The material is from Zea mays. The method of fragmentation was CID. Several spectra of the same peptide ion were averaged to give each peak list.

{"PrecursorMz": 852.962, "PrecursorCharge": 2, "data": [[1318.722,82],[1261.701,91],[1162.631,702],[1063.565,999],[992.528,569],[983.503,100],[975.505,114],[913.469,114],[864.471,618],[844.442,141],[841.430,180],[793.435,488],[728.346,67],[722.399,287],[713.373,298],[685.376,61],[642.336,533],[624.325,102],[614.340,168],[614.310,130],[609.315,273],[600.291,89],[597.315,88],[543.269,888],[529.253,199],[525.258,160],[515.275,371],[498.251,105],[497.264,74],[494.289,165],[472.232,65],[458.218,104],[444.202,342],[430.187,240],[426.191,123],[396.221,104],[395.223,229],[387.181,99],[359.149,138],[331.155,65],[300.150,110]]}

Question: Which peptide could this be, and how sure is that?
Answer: ALDSGVVAQAALDVFTK
How sure: 99%
Other contenders: n/a

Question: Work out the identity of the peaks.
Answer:
| m/z | ion |
|---|---|
| 1063.57 | y10 |
| 543.27 | b6 |
| 1162.63 | y11 |
| 864.47 | y8 |
| 992.53 | y9 |
| 642.34 | b7 |
| 793.44 | y7 |
| 515.28 | a6 |
| 444.20 | b5 |
| 713.37 | b8 |
| 722.40 | y6 |
| 609.32 | y5 |
| 395.22 | y3 |
| 841.43 | b9 |
| 614.34 | a7 |
| 494.29 | y4 |
| 525.26 | b6-18 |
| 844.44 | p-17^2+ |
| 359.15 | int. DSGV |
| 426.19 | b5-18 |
| 975.51 | y9-17 |
| 300.15 | b3 |
| 396.22 | y3 iso1 |
| 624.33 | b7-18 |
| 983.50 | b11 |
| 387.18 | b4 |
| 1261.70 | y12 |
| 1318.72 | y13 |
| 685.38 | a8 |

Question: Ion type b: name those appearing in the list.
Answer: b3, b4, b5, b6, b7, b8, b9 and b11.

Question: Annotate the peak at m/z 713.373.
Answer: m/z 713.373, ion b8, the first 8 residues (ALDSGVVA), charge 1+.

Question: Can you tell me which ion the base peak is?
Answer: Assignment for m/z 1063.565: y10, i.e. the last 10 residues (AQAALDVFTK), charge 1+.

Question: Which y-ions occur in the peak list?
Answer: y3, y4, y5, y6, y7, y8, y9, y10, y11, y12 and y13.